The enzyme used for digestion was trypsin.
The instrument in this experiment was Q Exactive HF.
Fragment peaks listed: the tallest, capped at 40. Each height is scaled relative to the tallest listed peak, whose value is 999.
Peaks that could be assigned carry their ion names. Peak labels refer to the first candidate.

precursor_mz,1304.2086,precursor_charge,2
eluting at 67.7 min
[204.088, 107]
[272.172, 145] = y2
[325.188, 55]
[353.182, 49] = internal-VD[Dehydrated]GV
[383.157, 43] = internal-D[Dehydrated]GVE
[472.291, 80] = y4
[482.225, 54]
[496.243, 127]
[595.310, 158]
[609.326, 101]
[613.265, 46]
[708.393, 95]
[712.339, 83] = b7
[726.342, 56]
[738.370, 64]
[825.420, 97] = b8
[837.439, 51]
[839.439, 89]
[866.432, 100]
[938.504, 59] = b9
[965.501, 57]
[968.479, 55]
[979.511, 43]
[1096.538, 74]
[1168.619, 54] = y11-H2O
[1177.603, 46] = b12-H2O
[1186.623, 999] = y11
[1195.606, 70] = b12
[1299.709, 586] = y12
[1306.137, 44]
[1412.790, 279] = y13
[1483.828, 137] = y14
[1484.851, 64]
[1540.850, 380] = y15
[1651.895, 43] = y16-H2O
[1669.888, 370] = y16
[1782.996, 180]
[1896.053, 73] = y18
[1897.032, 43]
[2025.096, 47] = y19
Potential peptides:
1. VMVD[Dehydrated]GVELLEGAILPSGSSWLSLPR (prob. 35%)
2. something else (prob. 65%)
Neutral mass: 2606.403 Da